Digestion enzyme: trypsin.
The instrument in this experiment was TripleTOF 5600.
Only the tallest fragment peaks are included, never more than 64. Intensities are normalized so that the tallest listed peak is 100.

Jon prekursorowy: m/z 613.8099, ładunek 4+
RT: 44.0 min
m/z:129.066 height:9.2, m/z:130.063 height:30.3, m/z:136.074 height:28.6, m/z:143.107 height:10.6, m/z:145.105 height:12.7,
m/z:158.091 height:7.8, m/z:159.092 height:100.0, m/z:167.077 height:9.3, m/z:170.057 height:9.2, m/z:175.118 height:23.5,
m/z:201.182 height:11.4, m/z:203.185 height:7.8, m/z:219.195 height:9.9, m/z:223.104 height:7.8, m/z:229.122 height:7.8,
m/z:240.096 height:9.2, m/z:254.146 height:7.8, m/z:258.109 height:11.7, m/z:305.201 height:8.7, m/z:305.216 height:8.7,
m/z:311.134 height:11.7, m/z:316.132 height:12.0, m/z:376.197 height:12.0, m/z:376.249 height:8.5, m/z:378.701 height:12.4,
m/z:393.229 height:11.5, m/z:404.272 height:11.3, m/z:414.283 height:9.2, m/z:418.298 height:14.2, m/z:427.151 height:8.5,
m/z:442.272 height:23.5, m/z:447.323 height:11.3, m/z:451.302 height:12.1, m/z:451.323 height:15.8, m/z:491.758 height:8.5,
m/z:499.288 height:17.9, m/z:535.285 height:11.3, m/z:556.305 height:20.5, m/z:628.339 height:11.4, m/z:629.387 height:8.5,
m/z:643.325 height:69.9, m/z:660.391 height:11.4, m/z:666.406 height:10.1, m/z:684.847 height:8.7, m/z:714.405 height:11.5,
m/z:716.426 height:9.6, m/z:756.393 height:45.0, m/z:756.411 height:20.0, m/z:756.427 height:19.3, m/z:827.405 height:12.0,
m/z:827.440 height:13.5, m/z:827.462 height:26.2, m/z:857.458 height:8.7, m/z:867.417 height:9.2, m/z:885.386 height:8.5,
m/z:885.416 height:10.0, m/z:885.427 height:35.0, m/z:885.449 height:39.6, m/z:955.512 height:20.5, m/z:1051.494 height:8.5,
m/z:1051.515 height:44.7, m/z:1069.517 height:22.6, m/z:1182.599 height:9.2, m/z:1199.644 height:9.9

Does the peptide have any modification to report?
Yes: an iTRAQ 8-plex tag on the N-terminus.

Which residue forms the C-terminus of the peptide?
R, that is, arginine.

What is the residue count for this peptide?
Number of residues: 18.

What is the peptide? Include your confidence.
- (itraq8)-HGEQEPSLWEQALSYFAR, 0.99

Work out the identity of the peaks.
y1 (175.118), y3 (393.229), y5 (643.325), y6 (756.411), y7 (827.440), y8 (955.512), b1 (442.272), b2 (499.288), b3 (628.339), b4 (756.393), b4++ (378.701), b5 (885.427), b6++ (491.758), b7 (1069.517), b8 (1182.599), b9++ (684.847), y1-NH3 (158.091), y3-NH3 (376.197), b5-H2O (867.417), b7-H2O (1051.515), a1 (414.283), internal EQ-H2O (240.096), internal EQ (258.109), internal WE (316.132), Imm-Y (136.074), Imm-W (159.092)